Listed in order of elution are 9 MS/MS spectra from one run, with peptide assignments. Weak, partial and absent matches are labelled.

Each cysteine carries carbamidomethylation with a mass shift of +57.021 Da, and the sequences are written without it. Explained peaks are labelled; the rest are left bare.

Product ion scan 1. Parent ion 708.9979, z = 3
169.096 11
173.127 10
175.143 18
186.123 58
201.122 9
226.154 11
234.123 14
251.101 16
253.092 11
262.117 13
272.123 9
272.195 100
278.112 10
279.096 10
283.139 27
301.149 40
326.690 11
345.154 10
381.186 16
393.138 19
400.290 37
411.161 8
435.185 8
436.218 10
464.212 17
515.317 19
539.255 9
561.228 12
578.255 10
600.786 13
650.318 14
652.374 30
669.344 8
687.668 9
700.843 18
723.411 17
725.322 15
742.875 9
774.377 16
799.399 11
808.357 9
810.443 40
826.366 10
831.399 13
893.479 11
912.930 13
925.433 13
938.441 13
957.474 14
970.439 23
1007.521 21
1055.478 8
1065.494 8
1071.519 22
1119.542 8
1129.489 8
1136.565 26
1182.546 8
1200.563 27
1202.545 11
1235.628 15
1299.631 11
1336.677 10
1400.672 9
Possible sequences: no confident match

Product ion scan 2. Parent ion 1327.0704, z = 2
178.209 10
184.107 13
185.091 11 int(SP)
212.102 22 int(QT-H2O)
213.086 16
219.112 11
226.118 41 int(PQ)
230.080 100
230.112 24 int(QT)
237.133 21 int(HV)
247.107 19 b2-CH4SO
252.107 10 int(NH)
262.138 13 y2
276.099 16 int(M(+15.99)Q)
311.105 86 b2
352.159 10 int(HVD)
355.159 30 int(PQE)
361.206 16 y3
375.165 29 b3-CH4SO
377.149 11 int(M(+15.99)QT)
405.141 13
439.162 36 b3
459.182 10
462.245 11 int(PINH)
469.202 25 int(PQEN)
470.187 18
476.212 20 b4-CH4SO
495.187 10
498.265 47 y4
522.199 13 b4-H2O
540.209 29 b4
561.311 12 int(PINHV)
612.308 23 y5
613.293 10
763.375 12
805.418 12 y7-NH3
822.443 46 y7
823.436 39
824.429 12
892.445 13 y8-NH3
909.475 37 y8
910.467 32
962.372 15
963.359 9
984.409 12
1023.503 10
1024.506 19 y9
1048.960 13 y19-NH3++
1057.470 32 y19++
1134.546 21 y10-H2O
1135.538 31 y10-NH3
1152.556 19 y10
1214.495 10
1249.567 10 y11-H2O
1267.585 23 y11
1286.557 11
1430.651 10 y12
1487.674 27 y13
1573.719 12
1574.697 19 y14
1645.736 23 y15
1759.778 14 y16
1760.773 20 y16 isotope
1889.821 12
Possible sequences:
  YM(+15.99)QTPQENASGYDQN(+0.98)SPINHVDK (strong, 90%)
  YM(+15.99)QTPQENASGYDQNSPIN(+0.98)HVDK (very weak, 5%)
The fragments leave the site open.
Formula: C111H165N31O43S
Share of listed intensity explained: 71%
Source protein: Peptidase family S9B, dipeptidylpeptidase IV domain protein (Fjoh_1419, A5FK22)
Location: 633-655

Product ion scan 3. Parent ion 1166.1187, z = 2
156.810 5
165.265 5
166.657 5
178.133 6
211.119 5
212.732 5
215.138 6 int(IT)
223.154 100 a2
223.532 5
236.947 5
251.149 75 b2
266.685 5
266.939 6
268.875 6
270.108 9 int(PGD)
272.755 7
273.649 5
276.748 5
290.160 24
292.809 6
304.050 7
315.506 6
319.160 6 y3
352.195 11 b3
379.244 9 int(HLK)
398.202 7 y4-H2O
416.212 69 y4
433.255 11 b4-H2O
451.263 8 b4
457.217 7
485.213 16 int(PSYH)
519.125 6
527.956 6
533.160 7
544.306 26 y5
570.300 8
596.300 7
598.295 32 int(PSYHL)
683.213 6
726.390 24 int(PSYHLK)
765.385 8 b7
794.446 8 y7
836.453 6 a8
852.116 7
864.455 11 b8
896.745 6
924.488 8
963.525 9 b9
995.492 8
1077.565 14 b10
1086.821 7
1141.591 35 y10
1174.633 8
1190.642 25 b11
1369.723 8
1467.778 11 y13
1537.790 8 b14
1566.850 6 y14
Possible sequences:
  HITVNGE(+14.02)VVNIPSYHLKPGDK (strong, 85%)
  another sequence or form (very weak, 15%)
Formula: C105H167N29O31
Share of listed intensity explained: 72%
Source protein: Small ribosomal subunit protein uS4 (rpsD, A5FN16)
Location: 119-139

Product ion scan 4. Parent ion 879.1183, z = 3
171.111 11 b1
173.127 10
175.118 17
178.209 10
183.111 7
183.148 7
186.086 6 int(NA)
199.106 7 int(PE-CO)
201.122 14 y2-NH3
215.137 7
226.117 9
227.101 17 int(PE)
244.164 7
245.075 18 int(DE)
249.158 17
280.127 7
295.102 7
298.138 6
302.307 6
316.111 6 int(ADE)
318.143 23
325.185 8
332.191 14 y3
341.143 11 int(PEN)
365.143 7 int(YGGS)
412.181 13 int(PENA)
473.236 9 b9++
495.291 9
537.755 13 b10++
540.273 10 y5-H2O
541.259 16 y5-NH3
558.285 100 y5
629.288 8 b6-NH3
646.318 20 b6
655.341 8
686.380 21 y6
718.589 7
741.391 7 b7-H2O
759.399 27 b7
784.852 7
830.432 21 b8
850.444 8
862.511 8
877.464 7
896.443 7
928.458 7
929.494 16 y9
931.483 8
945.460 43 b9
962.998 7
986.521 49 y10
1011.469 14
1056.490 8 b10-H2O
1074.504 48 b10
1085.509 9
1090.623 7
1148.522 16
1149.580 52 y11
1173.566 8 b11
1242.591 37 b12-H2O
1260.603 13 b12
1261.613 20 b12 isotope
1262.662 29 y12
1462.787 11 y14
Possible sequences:
  (+42.01)-KAFGAEIADEVSILYGGSVKPENAK (strong, 85%)
  another sequence or form (very weak, 15%)
Formula: C118H187N29O39
Share of listed intensity explained: 72%
Source protein: Triosephosphate isomerase (tpiA, A5FE44)
Location: 196-220

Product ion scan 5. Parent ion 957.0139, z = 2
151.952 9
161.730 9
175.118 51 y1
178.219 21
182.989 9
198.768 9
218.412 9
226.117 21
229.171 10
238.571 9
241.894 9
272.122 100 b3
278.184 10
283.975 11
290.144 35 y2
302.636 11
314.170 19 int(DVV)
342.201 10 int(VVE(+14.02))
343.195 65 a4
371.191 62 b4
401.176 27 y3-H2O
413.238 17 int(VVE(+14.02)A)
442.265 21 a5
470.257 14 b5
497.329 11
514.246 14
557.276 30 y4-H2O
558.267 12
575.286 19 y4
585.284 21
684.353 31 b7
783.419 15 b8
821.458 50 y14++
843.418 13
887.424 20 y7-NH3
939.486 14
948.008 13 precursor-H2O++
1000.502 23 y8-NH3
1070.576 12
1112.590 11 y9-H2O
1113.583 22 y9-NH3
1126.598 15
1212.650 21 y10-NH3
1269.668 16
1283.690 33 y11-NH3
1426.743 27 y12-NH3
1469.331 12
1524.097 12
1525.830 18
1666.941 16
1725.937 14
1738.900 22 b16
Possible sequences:
  VGDVVE(+14.02)AVILTLDREDR (strong, 90%)
Formula: C82H141N23O29
Share of listed intensity explained: 69%
Source protein: 30S ribosomal protein S1 (rpsA, A5FG81)
Location: 349-365

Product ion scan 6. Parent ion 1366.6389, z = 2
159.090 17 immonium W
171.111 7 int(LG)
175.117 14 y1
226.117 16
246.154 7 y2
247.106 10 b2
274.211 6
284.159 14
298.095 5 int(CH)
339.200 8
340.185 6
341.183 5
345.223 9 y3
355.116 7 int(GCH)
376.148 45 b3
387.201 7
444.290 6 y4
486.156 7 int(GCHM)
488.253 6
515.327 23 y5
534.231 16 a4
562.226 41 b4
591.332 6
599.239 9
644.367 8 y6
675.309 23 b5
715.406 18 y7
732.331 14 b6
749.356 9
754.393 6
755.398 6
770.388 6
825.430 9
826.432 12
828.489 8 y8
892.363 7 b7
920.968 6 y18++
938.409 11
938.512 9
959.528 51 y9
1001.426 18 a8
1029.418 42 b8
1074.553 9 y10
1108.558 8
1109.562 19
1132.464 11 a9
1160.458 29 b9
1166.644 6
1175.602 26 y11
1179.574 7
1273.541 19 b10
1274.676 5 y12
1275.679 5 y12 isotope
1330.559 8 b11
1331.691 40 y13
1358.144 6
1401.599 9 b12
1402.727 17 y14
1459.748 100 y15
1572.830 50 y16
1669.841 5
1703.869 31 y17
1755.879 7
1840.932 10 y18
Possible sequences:
  (+26.02)-YGEWLGCHMIGAGVTDMIAEAVVAR (strong, 90%)
Share of listed intensity explained: 79%
Source protein: Dihydrolipoyl dehydrogenase (Fjoh_4676, A5FAU2)
Location: 401-425

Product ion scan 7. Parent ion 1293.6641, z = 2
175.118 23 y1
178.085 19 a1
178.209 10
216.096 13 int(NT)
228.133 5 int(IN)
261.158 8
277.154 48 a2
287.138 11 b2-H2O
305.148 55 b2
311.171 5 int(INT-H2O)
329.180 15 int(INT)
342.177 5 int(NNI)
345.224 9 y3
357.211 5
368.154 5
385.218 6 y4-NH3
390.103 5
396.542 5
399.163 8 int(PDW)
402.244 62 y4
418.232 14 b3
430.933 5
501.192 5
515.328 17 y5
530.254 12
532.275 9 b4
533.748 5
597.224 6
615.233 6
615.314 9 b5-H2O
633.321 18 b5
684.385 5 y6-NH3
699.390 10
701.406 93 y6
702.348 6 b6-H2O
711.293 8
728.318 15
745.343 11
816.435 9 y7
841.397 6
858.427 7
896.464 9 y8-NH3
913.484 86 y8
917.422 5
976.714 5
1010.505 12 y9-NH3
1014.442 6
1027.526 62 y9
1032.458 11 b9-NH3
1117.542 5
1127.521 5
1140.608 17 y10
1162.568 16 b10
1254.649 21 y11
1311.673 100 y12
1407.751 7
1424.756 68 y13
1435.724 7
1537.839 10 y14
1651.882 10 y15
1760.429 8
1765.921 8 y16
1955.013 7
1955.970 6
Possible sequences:
  (+42.01)-YVINTSTNNIIGNINPDWIGGIR (strong, 85%)
  another sequence or form (very weak, 15%)
Formula: C115H180N32O36
Share of listed intensity explained: 82%
Source protein: SusC-like TonB-dependent receptor (Fjoh_0403, A5FMY7)
Location: 882-904

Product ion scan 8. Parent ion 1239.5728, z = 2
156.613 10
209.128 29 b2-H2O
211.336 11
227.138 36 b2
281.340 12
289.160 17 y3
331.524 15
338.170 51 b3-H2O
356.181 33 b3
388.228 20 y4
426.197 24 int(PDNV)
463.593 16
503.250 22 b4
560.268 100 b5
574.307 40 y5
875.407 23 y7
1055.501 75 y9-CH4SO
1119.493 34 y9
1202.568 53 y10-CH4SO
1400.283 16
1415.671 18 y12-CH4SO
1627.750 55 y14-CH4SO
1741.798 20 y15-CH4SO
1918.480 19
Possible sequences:
  (+26.02)-VTEFGINPDNVFPM(+15.99)WDWVGGR (very weak, 35%)
  another sequence or form (moderate, 65%)

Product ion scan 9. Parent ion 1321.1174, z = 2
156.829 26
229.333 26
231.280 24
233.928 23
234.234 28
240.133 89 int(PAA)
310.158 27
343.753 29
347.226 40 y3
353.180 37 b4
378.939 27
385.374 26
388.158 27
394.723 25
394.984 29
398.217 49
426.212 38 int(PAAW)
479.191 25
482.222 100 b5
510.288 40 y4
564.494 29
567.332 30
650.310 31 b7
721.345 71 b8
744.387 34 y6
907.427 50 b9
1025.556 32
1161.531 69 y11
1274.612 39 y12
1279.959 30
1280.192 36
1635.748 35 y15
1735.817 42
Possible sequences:
  AE(-18.01)GLEPAAWVTEMLASGSDSFYTVK (very weak, 35%)
  another sequence or form (moderate, 65%)

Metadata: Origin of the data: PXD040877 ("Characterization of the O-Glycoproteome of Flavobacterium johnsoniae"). The sample comes from Flavobacterium johnsoniae UW101. Sample details: strain: UW101; material: soluble fraction; extract: SDS-PAGE gel bands, trypsin digest. Digestion protease: trypsin. For these measurements the instrument was Orbitrap Fusion Lumos.